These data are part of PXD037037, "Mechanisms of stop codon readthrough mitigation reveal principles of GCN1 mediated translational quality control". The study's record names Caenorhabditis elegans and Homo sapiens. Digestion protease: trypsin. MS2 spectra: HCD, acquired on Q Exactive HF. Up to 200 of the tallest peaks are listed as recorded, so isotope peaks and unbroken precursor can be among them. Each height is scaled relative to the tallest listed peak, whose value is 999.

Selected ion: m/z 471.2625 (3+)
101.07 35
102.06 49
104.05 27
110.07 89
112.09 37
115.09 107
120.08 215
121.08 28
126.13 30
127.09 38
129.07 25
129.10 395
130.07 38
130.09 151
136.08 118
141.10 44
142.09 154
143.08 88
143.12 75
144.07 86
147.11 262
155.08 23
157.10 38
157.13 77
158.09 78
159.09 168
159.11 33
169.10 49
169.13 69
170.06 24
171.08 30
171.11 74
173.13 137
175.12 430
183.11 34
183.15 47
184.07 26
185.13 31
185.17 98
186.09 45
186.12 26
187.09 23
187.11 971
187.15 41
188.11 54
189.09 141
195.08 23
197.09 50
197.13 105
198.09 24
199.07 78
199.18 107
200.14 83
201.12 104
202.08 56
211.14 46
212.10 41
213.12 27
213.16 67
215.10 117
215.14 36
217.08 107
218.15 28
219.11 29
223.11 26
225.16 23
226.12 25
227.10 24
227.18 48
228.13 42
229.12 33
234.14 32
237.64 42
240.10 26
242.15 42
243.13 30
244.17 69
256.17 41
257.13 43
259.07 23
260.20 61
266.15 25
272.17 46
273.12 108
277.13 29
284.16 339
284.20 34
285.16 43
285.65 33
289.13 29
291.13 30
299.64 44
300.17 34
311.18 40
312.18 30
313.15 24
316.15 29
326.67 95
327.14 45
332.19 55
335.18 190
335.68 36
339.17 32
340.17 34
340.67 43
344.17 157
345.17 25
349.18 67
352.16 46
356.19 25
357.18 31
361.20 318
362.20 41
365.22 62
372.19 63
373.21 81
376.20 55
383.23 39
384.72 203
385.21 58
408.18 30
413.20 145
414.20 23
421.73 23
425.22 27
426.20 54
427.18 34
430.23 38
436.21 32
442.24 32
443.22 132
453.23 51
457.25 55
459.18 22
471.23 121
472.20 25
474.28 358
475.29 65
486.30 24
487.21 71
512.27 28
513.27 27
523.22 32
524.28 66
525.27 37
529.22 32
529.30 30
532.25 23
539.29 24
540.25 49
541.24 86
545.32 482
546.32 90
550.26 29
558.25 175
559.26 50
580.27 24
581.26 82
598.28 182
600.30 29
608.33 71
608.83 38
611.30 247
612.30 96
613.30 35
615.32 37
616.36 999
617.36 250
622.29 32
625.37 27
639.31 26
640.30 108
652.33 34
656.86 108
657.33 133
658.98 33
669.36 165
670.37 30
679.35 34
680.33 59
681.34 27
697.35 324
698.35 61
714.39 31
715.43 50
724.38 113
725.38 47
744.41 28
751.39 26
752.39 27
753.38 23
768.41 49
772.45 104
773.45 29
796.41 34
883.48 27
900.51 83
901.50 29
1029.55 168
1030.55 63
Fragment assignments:
mz,ion
175.12,y1
361.20,y2
474.28,y3
237.64,y3++
545.32,y4
616.36,y5
715.43,y6
772.45,y7
900.51,y8
1029.55,y9
608.33,y10++
656.86,y11++
197.13,b2
383.23,b3
512.27,b4
697.35,b6
349.18,b6++
796.41,b7
158.09,y1-NH3
457.25,y3-NH3
300.17,y5-NH3++
883.48,y8-NH3
442.24,y8-NH3++
365.22,b3-H2O
183.11,b3-H2O++
679.35,b6-H2O
680.33,b6-NH3
340.17,b6-H2O++
340.67,b6-NH3++
169.13,a2
669.36,a6
228.13,internal GVA
242.15,internal VAA
256.17,internal AAL
356.19,internal QGVA
413.20,internal PK(cm)E
414.20,internal EQGV
598.28,internal PK(cm)EQG
101.07,imm Q
102.06,imm E
112.09,imm R-NH3
159.09,imm W
362.20,y2 M+1
475.29,y3 M+1
546.32,y4 M+1
608.83,y10++ M+1
617.36,y5 M+1
670.37,a6 M+1
698.35,b6 M+1
773.45,y7 M+1
1030.55,y9 M+1
Possible peptides:
- VPK(cm)EQGVAALWR, 0.75
Measured neutral mass: 1410.766 Da